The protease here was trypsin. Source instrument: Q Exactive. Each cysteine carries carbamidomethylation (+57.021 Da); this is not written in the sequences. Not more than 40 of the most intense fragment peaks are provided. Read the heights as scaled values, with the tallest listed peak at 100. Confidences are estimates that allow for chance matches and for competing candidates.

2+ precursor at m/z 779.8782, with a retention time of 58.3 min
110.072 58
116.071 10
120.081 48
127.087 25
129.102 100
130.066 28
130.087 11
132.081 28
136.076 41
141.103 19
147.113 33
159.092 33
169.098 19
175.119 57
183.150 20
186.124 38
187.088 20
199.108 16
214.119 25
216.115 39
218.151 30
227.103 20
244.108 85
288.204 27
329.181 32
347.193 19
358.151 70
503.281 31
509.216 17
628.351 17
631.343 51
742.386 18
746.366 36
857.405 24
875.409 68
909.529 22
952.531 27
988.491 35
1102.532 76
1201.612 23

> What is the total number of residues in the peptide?
Its length is 15 residues.

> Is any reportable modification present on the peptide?
No reportable modification.

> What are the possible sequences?
#1 GWNVNIEDGAGVEAK - 99%

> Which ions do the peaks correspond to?
129.102 = y1-H2O+ | 130.087 = y1-NH3+ | 147.113 = y1+ | 159.092 = Imm-W | 186.124 = int(NV-CO) | 214.119 = int(NV) | 216.115 = a2+ | 218.151 = y2+ | 244.108 = b2+ | 329.181 = y3-H2O+ | 347.193 = y3+ | 358.151 = b3+ | 503.281 = y5+ | 631.343 = y7+ | 746.366 = y8+ | 857.405 = y9-H2O+ | 875.409 = y9+ | 988.491 = y10+ | 1102.532 = y11+ | 1201.612 = y12+

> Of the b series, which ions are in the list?
b2 and b3.

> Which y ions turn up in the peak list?
y1, y2, y3, y5, y7, y8, y9, y10, y11 and y12.

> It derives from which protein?
proton-translocating NAD(P)(+) transhydrogenase (DPMN_021025, A0A9D4NLI1), residues 84 to 98.

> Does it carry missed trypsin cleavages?
No, none.